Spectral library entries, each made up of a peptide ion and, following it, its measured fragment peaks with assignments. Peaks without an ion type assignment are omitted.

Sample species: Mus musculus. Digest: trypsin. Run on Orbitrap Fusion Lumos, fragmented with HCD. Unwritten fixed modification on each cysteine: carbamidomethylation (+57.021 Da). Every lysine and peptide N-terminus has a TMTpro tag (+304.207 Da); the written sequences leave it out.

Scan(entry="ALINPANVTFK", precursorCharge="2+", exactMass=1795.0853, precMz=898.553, mz=np.array([120.081, 212.103, 283.141, 305.215, 348.257, 376.252, 382.206, 397.185, 451.321, 461.342, 489.337, 574.425, 598.390, 602.421, 688.470, 699.437, 716.464, 798.505, 884.553, 912.547, 998.597, 1080.640, 1097.665, 1194.686, 1420.861]), intensity=np.array([9, 5, 12, 42, 31, 100, 6, 5, 60, 8, 93, 10, 36, 62, 9, 49, 82, 14, 12, 19, 20, 55, 13, 21, 6]), label=["imm. F", "internal NP", "internal NPA", "whole tag", "a1", "b1", "internal PANV", "internal NPAN", "y1", "a2", "b2", "a3", "y2", "b3", "a4", "y3", "b4", "y4", "b6", "y5", "b7", "y7", "b8", "y8", "y10"])
Match confidence: 0.99

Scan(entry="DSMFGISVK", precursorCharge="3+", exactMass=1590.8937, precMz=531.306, mz=np.array([120.081, 143.118, 171.113, 201.123, 240.134, 258.145, 305.215, 420.241, 451.321, 489.266, 507.274, 550.390, 610.322, 619.407, 620.305, 637.421, 638.315, 757.386, 785.384, 842.405, 1024.511]), intensity=np.array([45, 17, 15, 3, 7, 4, 11, 12, 100, 3, 17, 33, 8, 3, 4, 45, 49, 7, 24, 73, 8]), label=["imm. F", "internal GI-28", "internal GI", "internal IS", "internal GIS-18", "internal GIS", "whole tag", "b1", "y1", "b2-18", "b2", "y2", "a3", "y3-18", "b3-18", "y3", "b3", "a4", "b4", "b5", "b7-18"])
Match confidence: 0.99

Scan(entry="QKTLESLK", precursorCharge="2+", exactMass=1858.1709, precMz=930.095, mz=np.array([305.214, 433.274, 451.320, 564.405, 604.873, 648.398, 651.435, 780.478, 865.574, 893.568, 921.090, 948.612, 966.628, 994.613, 1079.705, 1180.749, 1208.748, 1267.781, 1277.769, 1295.785, 1408.871]), intensity=np.array([53, 43, 100, 39, 15, 17, 47, 34, 57, 27, 38, 18, 36, 32, 39, 18, 83, 15, 24, 48, 36]), label=["whole tag", "b1", "y1", "y2", "b5(2+)", "b6(2+)", "y3", "y4", "b2", "y5", "p-18(2+)", "b3-18", "b3", "y6", "b4", "a5", "b5", "a6", "b6-18", "b6", "b7"])
Match confidence: 0.99

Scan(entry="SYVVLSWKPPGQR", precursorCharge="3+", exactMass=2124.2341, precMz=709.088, mz=np.array([136.076, 159.092, 175.119, 305.215, 380.196, 392.247, 440.225, 457.252, 493.808, 527.315, 537.277, 554.305, 626.384, 654.379, 686.905, 687.405, 706.422, 753.447, 786.476, 866.533, 935.554, 953.566, 1172.688, 1259.717, 1372.805, 1373.805, 1471.874, 1570.941]), intensity=np.array([4, 7, 18, 27, 4, 18, 6, 12, 5, 5, 26, 100, 7, 40, 4, 5, 4, 30, 15, 16, 8, 10, 13, 20, 14, 16, 11, 4]), label=["imm. Y", "imm. W", "y1", "whole tag", "internal PPGQ", "b1", "y4-17", "y4", "y6(2+)", "a2", "y5-17", "y5", "a3", "b3", "y9(2+)", "y9(2+) M+1", "internal SWK", "b4", "b8(2+)", "b5", "b6-18", "b6", "y7", "y8", "y9", "y9 M+1", "y10", "y11"])
Match confidence: 0.99

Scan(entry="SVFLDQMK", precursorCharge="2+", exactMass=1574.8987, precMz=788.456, mz=np.array([305.215, 364.253, 392.247, 451.321, 463.321, 473.305, 491.316, 582.360, 610.390, 638.384, 693.395, 710.420, 723.476, 751.469, 825.448, 866.498, 938.528, 994.555, 1085.602, 1125.597, 1184.670]), intensity=np.array([49, 10, 69, 83, 18, 10, 51, 35, 13, 71, 18, 59, 8, 41, 42, 100, 20, 54, 22, 19, 10]), label=["whole tag", "a1", "b1", "y1", "a2", "b2-18", "b2", "y2", "a3", "b3", "y3-17", "y3", "a4", "b4", "y4", "b5", "y5", "b6", "y6", "b7", "y7"])
Match confidence: 0.99

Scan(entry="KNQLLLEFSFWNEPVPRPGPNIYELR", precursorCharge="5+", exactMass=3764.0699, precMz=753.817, mz=np.array([120.081, 159.092, 175.119, 244.093, 254.161, 288.203, 426.285, 490.314, 529.787, 546.856, 603.398, 647.849, 656.363, 659.940, 724.462, 797.996, 809.940, 818.945, 832.507, 841.511, 867.453, 875.967, 906.042, 960.493, 969.006, 1042.541, 1058.564, 1086.056, 1294.695]), intensity=np.array([46, 50, 19, 8, 6, 29, 6, 45, 8, 69, 100, 7, 33, 54, 82, 23, 11, 15, 51, 19, 12, 49, 11, 10, 26, 13, 26, 9, 11]), label=["imm. F", "imm. W", "y1", "internal NE", "internal PR", "y2", "b2(2+)", "b3(2+)", "y9(2+)", "b4(2+)", "b5(2+)", "y11-17(2+)", "y11(2+)", "b6(2+)", "b7(2+)", "b8(2+)", "y14-18(2+)", "y14(2+)", "b9-18(2+)", "b9(2+)", "y15-17(2+)", "y15(2+)", "b10-18(2+)", "y16-17(2+)", "y16(2+)", "y17(2+)", "y9", "y18(2+)", "y11-17"])
Match confidence: 0.90